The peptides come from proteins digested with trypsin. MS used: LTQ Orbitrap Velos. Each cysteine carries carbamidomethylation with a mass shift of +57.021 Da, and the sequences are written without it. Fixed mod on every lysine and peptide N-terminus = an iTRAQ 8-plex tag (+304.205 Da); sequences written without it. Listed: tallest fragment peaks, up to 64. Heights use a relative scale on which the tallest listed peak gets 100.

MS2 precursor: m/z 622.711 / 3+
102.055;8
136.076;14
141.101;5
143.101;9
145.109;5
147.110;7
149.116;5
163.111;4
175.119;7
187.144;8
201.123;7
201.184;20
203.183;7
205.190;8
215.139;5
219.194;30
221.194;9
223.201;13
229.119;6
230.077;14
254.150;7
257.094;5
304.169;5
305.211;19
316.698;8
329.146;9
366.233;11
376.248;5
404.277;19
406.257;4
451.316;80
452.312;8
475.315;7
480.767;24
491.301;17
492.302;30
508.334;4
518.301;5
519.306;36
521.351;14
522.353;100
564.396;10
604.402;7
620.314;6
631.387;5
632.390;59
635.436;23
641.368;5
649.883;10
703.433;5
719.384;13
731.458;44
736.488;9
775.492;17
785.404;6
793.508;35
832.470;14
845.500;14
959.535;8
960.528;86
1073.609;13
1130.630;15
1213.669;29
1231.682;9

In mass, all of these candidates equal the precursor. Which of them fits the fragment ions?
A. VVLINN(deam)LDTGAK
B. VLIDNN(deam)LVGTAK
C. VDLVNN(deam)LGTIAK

The answer is VDLVNN(deam)LGTIAK, option C. Ion types: b and y; matched: 3 for A, 3 for B and 14 for C.

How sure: firm, 98%
Ion assignments: int. TI-CO 187.144; int. DL-CO 201.123; int. TI 215.139; int. DL 229.119; int. NN(deam) 230.077; cleaved tag 305.211; int. VNN(deam) 329.146; b1+ 404.277; y1+ 451.316; b2+ 519.306; y2+ 522.353; b3+ 632.390; y3+ 635.436; b4+ 731.458; y4+ 736.488; y5-H2O+ 775.492; y5+ 793.508; b5+ 845.500; b6+ 960.528; b7+ 1073.609; b8+ 1130.630; b9-H2O+ 1213.669; b9+ 1231.682